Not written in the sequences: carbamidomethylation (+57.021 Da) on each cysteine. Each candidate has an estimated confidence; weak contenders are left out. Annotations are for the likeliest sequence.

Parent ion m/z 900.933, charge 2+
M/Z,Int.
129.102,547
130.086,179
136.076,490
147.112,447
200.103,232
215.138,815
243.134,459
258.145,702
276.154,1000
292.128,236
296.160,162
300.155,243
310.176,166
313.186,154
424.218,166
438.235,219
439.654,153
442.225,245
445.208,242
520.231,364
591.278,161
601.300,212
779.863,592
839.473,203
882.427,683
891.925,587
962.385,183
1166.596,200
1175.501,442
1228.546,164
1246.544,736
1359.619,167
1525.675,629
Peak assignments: y1 = 147.11; y2 = 276.15; y4 = 520.23; y8 = 962.39; y10 = 1175.50; y11 = 1246.54; y12 = 1359.62; y14++ = 779.86; b2 = 243.13; b4 = 442.23; b8 = 839.47; b11 = 1166.60; b14 = 1525.68; y1-H2O = 129.10; y1-NH3 = 130.09; y2-H2O = 258.15; y11-H2O = 1228.55; b3-H2O = 296.16; b4-H2O = 424.22; a2 = 215.14; p-H2O++ = 891.93; internal AQ = 200.10; internal LAQ = 313.19
Match: ELAQIAGRPTEDEDEK 99%
PTMs: none; Monoisotopic mass: 1799.8537 Da; Intensity explained: 77%; Source protein: Protein phosphatase 1G (PPM1G, O15355); Position in protein: 113-128; Observed mass: 1799.851 Da

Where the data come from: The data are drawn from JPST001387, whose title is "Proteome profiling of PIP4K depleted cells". The biological source of the sample is Homo sapiens. Recorded for this sample: strain: U2OS; material: cells. The digest was prepared with trypsin. The experiment used Q Exactive as its mass spectrometer.